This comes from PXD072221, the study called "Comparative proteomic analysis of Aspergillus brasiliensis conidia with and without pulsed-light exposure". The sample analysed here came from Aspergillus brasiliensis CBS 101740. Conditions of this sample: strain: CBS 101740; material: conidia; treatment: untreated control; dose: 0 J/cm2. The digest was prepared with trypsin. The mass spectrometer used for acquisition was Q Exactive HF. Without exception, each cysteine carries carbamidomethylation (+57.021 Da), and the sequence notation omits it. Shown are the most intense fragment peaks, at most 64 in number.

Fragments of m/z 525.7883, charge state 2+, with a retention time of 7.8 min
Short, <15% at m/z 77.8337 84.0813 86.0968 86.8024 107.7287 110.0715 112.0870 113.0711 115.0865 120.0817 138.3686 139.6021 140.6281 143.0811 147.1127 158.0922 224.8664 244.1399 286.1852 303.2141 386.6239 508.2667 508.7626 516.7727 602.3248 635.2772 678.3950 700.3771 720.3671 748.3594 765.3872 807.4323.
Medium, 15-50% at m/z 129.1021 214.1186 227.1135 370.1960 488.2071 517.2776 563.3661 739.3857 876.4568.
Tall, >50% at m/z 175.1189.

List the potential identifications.
SREDFIKR (confident, 99%)

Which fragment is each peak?
84.0813 immonium K-NH3, 86.0968 immonium L/I, 112.0870 immonium R-NH3, 120.0817 immonium F, 158.0922 y1-NH3, 175.1189 y1, 227.1135 b2-NH3, 244.1399 b2, 286.1852 y2-NH3, 303.2141 y2, 488.2071 b4, 517.2776 parent-NH3++, 563.3661 y4, 635.2772 b5, 678.3950 y5, 720.3671 a6, 748.3594 b6, 807.4323 y6, 876.4568 b7

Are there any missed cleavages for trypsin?
2 missed, following R2 and K7.

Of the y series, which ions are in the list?
y1, y2, y4, y5 and y6.